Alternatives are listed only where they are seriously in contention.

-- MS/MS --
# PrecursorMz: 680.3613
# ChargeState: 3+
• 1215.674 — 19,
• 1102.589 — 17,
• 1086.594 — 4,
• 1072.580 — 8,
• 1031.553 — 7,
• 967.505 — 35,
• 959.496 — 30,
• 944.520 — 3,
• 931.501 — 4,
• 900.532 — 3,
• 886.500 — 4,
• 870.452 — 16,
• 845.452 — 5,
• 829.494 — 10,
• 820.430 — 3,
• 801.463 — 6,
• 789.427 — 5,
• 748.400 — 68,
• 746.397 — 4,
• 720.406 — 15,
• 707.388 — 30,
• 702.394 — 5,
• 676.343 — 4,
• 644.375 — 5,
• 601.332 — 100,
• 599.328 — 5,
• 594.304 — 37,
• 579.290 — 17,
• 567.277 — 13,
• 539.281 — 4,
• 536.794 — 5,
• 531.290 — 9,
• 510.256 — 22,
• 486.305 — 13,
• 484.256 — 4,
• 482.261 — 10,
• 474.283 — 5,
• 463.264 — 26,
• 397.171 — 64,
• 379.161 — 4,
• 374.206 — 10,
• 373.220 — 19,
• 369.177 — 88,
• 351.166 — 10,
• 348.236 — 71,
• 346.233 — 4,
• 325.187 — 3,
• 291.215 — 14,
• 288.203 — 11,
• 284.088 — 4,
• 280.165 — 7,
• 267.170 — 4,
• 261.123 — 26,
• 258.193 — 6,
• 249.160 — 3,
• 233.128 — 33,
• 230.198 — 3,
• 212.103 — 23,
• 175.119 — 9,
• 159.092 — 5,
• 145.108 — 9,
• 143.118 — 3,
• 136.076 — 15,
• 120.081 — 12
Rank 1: (itraq4)-LDLDFPNLPYLMDGK(itraq4) (0.99)
Molecular formula: C89[13C]6H147N19[15N]2O26S; Calculated monoisotopic mass: 2038.0689 Da; Error: -3.3 ppm; Intensity explained: 61%; Bonds covered: 14 of 14; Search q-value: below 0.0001; Protein's organism: Mus musculus; Order not shown by the fragments: none
Ions assigned:
immonium F 120.081
immonium Y 136.076
tag ion 145.108
PN internal 212.103
a_1 230.198
PY-CO internal 233.128
b_1 258.193
PY internal 261.123
y_1 291.215
PNL internal 325.187
y_2 348.236
b_2 373.220
LPY internal 374.206
y_3 463.264
y_7++ 484.256
b_3 486.305
y_4 594.304
b_4 601.332
y_5 707.388
a_5 720.406
b_5 748.400
b_6 845.452
y_6 870.452
a_7 931.501
b_7 959.496
y_7 967.505
b_8 1072.580

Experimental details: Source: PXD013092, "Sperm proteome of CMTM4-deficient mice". The sample was obtained from Mus musculus. Sample conditions: material: sperm; itraq mix: Cmtm4 knockout and wild type. Cleavage enzyme: trypsin. Run on Q Exactive.